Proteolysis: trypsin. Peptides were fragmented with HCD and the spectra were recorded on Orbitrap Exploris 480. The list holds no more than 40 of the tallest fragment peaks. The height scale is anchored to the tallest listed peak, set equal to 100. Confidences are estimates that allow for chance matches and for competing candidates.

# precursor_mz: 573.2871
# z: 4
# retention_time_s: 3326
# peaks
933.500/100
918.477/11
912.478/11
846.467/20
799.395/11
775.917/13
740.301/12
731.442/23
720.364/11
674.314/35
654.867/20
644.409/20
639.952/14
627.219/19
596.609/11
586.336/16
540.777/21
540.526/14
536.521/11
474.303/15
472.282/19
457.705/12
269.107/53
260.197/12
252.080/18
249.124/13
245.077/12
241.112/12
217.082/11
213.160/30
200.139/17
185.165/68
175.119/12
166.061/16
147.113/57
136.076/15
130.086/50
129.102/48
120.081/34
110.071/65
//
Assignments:
| m/z | ion |
|---|---|
| 147.113 | y(1) +K |
| 260.197 | y(2) +I |
| 472.282 | y(8)^2 |
| 586.336 | y(10)^2 +ID |
| 654.867 | y(11)^2 +H |
| 775.917 | y(13)^2 +NQ |
| 720.364 | y(18)^3 |
| 540.526 | y(18)^4 |
| 269.107 | b(2) +MH |
| 627.219 | b(5) +DEN |
| 740.301 | b(6) +L |
| 639.952 | b(16)^3 |
| 129.102 | y(1)-H2O |
| 130.086 | y(1)-NH3 |
| 241.112 | a(2) |
| 110.071 | imm(H) |
| 540.777 | y(18)^4 M+1 |
Sequences that fit:
- MHDENLNQHIDGLRDELIK (99%)
Modified residues: none | Molecular formula: C96H156N30O33S | Mass error: +0.9 ppm | Share of listed intensity explained: 46% | Bond coverage: 10 of 18 | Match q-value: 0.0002 | Order taken from the database: D3-N5, N7-Q8, I10-D11, G12-E16